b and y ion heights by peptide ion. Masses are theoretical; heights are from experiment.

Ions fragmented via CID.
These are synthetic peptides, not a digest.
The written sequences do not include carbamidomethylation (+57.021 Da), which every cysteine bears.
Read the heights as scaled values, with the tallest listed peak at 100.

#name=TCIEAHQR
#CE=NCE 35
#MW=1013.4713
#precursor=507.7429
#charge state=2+
m/z	I(rel) %	ion
175.119	20	y1
256.140	7	y4²⁺
262.086	45	b2
303.178	21	y2
356.658	2	b6²⁺
375.170	17	b3
377.204	16	y6²⁺
420.687	6	b7²⁺
440.236	40	y3
457.219	29	y7²⁺
575.249	5	b5
640.316	100	y5
712.308	29	b6
753.400	99	y6
840.367	31	b7
913.431	2	y7

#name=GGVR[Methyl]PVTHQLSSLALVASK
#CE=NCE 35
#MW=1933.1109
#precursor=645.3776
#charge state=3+
m/z	I(rel) %	ion
234.145	4	y2
305.182	7	y3
384.235	2	b4
404.250	5	y4
409.735	18	b8²⁺
473.764	100	b9²⁺
481.288	1	b5
494.806	1	y10²⁺
517.334	7	y5
530.307	42	b10²⁺
558.835	3	y11²⁺
573.823	20	b11²⁺
580.357	6	b6
588.372	18	y6
617.339	11	b12²⁺
627.364	15	y12²⁺
673.881	6	b13²⁺
677.888	2	y13²⁺
681.404	13	b7
701.456	12	y7
709.399	40	b14²⁺
727.422	2	y14²⁺
765.941	18	b15²⁺
775.949	4	y15²⁺
788.488	20	y8
815.475	19	b16²⁺
818.463	33	b8
850.994	13	b17²⁺
861.007	3	y16²⁺
875.520	52	y9
894.510	5	b18²⁺
946.522	2	b9
988.604	38	y10
1116.662	9	y11

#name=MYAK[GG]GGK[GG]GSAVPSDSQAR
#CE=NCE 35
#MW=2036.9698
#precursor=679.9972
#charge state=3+
m/z	I(rel) %	ion
295.111	4	b2
366.148	4	b3
380.683	23	y7²⁺
430.217	2	y8²⁺
461.247	3	y4
554.764	2	b9²⁺
576.274	3	y5
590.282	8	b10²⁺
608.286	7	b4
639.817	100	b11²⁺
663.306	4	y6
665.308	1	b5
715.853	4	y14²⁺
760.358	80	y7
789.372	1	b14²⁺
836.922	2	y15²⁺
859.427	5	y8
872.440	6	y16²⁺
930.464	2	y9
964.467	2	b7
1278.626	6	b11

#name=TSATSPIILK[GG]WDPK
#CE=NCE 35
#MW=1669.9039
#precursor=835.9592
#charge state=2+
m/z	I(rel) %	ion
244.166	20	y2
260.124	2	b3
359.193	10	y3
361.172	4	b4
448.204	5	b5
545.272	26	y4
563.827	1	b10²⁺
612.361	26	y9²⁺
655.877	9	y10²⁺
656.867	6	b11²⁺
658.341	7	b7
706.401	17	y11²⁺
714.380	2	b12²⁺
741.919	25	y12²⁺
762.906	2	b13²⁺
771.425	12	b8
785.435	4	y13²⁺
787.410	49	y5
884.509	7	b9
900.494	41	y6
1013.578	25	y7
1126.662	24	y8
1223.715	100	y9
1310.747	24	y10
1312.726	18	b11
1411.794	6	y11
1427.753	58	b12
1482.832	1	y12

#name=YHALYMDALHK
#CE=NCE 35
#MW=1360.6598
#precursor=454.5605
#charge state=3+
m/z	I(rel) %	ion
147.113	3	y1
234.650	16	y4²⁺
284.172	19	y2
292.164	10	y5²⁺
301.130	45	b2
324.661	2	b5²⁺
357.684	15	y6²⁺
372.167	9	b3
390.181	4	b6²⁺
397.256	14	y3
439.215	15	y7²⁺
447.694	1	b7²⁺
468.293	22	y4
483.213	3	b8²⁺
485.251	15	b4
495.758	9	y8²⁺
531.276	100	y9²⁺
539.755	1	b9²⁺
583.320	75	y5
599.805	25	y10²⁺
608.284	9	b10²⁺
648.314	54	b5
714.360	23	y6
779.354	7	b6
877.424	11	y7
894.381	9	b7
965.419	2	b8
990.508	1	y8
1078.503	2	b9

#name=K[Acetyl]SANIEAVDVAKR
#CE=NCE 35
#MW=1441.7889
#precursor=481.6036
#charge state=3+
m/z	I(rel) %	ion
175.119	4	y1
237.163	4	y4²⁺
258.145	8	b2
294.677	4	y5²⁺
303.214	3	y2
329.182	3	b3
343.179	6	b6²⁺
344.211	9	y6²⁺
374.251	14	y3
378.698	7	b7²⁺
379.730	16	y7²⁺
428.232	3	b8²⁺
443.225	7	b4
444.251	10	y8²⁺
473.319	13	y4
500.793	9	y9²⁺
556.309	12	b5
557.814	17	y10²⁺
570.798	1	b11²⁺
588.346	35	y5
593.333	100	y11²⁺
634.846	2	b12²⁺
636.849	72	y12²⁺
685.352	10	b6
687.415	12	y6
756.389	11	b7
758.452	14	y7
887.495	6	y8
970.484	4	b9

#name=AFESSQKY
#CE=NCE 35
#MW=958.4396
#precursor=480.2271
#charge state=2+
m/z	I(rel) %	ion
182.081	95	y1
219.113	38	b2
263.137	5	y4²⁺
310.176	22	y2
348.155	27	b3
371.174	16	y6²⁺
389.690	65	b7²⁺
435.187	24	b4
438.235	16	y3
444.709	41	y7²⁺
522.219	5	b5
525.267	27	y4
612.299	51	y5
650.278	22	b6
741.341	76	y6
778.373	100	b7

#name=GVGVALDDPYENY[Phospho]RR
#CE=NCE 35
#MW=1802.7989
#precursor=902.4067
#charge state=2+
m/z	I(rel) %	ion
313.187	4	b4
331.220	1	y2
384.224	3	b5
497.308	5	b6
539.229	19	y7²⁺
574.250	2	y3
596.743	12	y8²⁺
612.335	9	b7
654.256	4	y9²⁺
688.293	7	y4
710.798	8	y10²⁺
727.362	26	b8
746.317	10	y11²⁺
795.851	7	y12²⁺
815.351	3	b14²⁺
817.335	7	y5
824.415	19	b9
980.399	10	y6
1077.451	100	y7
1116.521	3	b11
1192.478	19	y8
1307.505	2	y9
1629.694	1	b14

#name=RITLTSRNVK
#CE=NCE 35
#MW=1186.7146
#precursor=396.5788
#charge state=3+
m/z	I(rel) %	ion
135.600	1	b2²⁺
147.113	14	y1
242.666	2	b4²⁺
246.181	3	y2
270.192	6	b2
293.190	3	b5²⁺
302.182	4	y5²⁺
352.706	9	y6²⁺
360.224	2	y3
371.240	22	b3
409.248	1	y7²⁺
414.756	9	b7²⁺
459.772	3	y8²⁺
471.778	100	b8²⁺
484.324	23	b4
516.325	7	y4
521.312	86	b9²⁺
585.372	8	b5
603.357	10	y5
704.405	7	y6